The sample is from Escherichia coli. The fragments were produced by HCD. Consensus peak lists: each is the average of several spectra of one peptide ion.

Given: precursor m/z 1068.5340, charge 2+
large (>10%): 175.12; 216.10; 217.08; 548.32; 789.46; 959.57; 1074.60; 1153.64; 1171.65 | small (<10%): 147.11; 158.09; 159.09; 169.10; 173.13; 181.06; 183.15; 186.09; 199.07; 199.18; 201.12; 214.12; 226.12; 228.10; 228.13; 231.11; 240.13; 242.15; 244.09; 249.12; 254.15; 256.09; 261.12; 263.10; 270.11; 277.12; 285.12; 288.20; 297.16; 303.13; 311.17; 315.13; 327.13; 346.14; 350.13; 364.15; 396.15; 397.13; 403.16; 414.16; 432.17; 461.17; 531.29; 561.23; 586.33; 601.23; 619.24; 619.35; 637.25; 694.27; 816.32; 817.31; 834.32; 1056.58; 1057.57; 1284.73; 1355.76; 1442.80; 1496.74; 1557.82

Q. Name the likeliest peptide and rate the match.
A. SQSEFDSALPN[+0.9840]GIGLAPYLR
Assignment confidence: confident, 99%
Other contenders: n/a

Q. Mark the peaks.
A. y1 at 175.12, y2 at 288.20, y4 at 548.32, y5 at 619.35, y7 at 789.46, y9 at 959.57, y10 at 1074.60, y11 at 1171.65, y11 2+ at 586.33, y12 at 1284.73, y13 at 1355.76, y14 at 1442.80, y15 at 1557.82, b2 at 216.10, b3 at 303.13, b4 at 432.17, b6 at 694.27, y1-NH3 at 158.09, y4-NH3 at 531.29, y10-NH3 at 1057.57, b2-NH3 at 199.07, b3-H2O at 285.12, b4-H2O at 414.16, b5-H2O at 561.23, b8-H2O at 834.32, int. AP at 169.10, int. SE at 217.08, int. GIG at 228.13, int. GLA at 242.15, int. EF-CO at 249.12, int. PY at 261.12, int. FD at 263.10, int. PN[+0.9840]G at 270.11, int. EF at 277.12, int. SEF-H2O at 346.14, int. FDS at 350.13, int. SEF at 364.15

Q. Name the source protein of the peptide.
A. HTH-type transcriptional regulator RpiR (rpiR, P0ACS7), residues 2 to 21.

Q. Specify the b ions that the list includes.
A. b2, b3, b4 and b6.

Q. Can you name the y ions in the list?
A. y1, y2, y4, y5, y7, y9, y10, y11, y12, y13, y14 and y15.

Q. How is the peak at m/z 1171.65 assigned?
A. It is y11 at m/z 1171.65: the last 11 residues (PNGIGLAPYLR), charge 1+.